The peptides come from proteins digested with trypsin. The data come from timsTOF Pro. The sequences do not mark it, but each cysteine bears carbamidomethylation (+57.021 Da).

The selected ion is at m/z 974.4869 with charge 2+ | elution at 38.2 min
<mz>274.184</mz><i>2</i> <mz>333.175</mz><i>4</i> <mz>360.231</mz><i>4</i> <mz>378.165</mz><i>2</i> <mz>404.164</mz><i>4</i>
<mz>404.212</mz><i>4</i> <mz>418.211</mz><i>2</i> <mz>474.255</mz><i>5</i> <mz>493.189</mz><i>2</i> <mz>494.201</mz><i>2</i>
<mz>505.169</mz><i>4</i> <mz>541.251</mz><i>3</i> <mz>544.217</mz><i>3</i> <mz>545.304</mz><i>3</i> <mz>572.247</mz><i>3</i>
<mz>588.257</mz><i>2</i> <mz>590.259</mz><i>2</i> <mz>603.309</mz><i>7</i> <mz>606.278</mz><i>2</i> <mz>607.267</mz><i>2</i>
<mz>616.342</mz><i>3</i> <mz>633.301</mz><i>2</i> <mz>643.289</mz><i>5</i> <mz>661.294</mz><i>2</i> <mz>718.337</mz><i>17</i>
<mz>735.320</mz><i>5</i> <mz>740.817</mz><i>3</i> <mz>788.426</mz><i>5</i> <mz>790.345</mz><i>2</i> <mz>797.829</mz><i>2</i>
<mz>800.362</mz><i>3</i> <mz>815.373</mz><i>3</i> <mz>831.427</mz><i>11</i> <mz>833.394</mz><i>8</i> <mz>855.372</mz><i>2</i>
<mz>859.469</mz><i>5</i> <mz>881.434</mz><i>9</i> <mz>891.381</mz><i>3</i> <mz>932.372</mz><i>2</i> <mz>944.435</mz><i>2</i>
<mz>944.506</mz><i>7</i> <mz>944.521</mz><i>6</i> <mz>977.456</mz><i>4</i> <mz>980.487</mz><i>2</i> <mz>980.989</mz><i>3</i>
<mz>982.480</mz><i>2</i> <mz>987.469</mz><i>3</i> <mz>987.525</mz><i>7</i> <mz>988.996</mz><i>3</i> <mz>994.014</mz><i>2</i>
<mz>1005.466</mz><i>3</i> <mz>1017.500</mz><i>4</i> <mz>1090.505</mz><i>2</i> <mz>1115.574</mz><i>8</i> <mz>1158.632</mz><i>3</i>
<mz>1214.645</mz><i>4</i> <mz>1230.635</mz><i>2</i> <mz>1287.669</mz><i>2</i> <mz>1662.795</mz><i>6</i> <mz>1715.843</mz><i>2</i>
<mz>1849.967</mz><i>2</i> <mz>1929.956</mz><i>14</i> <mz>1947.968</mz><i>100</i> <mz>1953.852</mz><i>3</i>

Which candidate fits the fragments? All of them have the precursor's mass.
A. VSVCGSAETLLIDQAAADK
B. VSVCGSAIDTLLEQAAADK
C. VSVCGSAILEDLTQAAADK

A fits best. Matches among the b and y ions: 15 for A, 8 for B and 8 for C.

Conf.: firm
Matched peaks: 1947.97 = parent, 718.34 = y7, 831.43 = y8, 881.43 = y17^2, 603.31 = y6, 944.51 = y9, 1662.80 = y16, 643.29 = b7-H2O, 333.18 = y3, 404.21 = y4, 1158.63 = y11, 891.38 = b9, 572.25 = b6-H2O, 1287.67 = y12, 1230.64 = b12, 633.30 = a7, 661.29 = b7, 590.26 = b6, 790.35 = b8
Apparently also in the isolation window: TFEDLEVQQAATAADLAR/2 at m/z 974.98, with 378.17 = b3, 493.19 = b4, 545.30 = y5, 606.28 = b5, 616.34 = y6, 735.32 = b6, 788.43 = y8, 987.53 = y10, 1090.51 = b9, 1115.57 = y11, 1214.65 = y12